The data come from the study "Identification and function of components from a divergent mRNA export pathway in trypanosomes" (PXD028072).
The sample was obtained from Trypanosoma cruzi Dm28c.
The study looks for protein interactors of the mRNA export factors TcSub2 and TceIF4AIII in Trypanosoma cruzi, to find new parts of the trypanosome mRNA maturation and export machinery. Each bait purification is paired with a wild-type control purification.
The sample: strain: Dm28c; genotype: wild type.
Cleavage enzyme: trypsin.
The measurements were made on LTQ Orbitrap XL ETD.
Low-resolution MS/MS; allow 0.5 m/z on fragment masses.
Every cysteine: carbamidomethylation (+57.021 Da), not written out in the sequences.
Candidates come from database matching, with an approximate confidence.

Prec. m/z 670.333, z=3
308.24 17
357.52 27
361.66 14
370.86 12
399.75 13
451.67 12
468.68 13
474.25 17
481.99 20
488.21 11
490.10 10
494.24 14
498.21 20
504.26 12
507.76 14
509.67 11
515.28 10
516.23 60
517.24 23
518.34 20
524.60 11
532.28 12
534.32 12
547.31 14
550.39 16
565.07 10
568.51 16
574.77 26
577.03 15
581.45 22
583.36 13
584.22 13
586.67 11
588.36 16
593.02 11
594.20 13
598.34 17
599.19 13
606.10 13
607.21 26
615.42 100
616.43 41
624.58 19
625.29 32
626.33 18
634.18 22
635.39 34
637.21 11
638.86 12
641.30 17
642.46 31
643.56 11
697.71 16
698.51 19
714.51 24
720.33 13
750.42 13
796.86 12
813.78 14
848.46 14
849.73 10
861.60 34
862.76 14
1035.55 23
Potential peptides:
- SNSEEYPDILFVPTLER, probable
Calculated monoisotopic mass: 2007.9789 Da
Backbone bonds with an ion: 5 of 16
From protein: Uncharacterized protein (TCDM_10537, V5D2Y5)
Location: 278-294
Protein's organism: Trypanosoma cruzi
Fragment assignments:
308.24 17 unknown
357.52 27 unknown
361.66 14 unknown
370.86 12 unknown
399.75 13 unknown
451.67 12 unknown
468.68 13 unknown
474.25 17 unknown
481.99 20 unknown
488.21 11 unknown
490.10 10 unknown
494.24 14 unknown
498.21 20 unknown
504.26 12 unknown
507.76 14 unknown
509.67 11 unknown
515.28 10 unknown
516.23 60 unknown
517.24 23 unknown
518.34 20 unknown
524.60 11 unknown
532.28 12 unknown
534.32 12 unknown
547.31 14 b5
550.39 16 unknown
565.07 10 unknown
568.51 16 unknown
574.77 26 b10++
577.03 15 unknown
581.45 22 unknown
583.36 13 unknown
584.22 13 unknown
586.67 11 unknown
588.36 16 unknown
593.02 11 unknown
594.20 13 unknown
598.34 17 unknown
599.19 13 unknown
606.10 13 unknown
607.21 26 unknown
615.42 100 y5
616.43 41 y5 isotope
624.58 19 unknown
625.29 32 unknown
626.33 18 unknown
634.18 22 unknown
635.39 34 unknown
637.21 11 unknown
638.86 12 unknown
641.30 17 unknown
642.46 31 unknown
643.56 11 unknown
697.71 16 unknown
698.51 19 unknown
714.51 24 y6
720.33 13 unknown
750.42 13 unknown
796.86 12 b14++ or y13++
813.78 14 unknown
848.46 14 unknown
849.73 10 unknown
861.60 34 y7
862.76 14 y7 isotope
1035.55 23 b9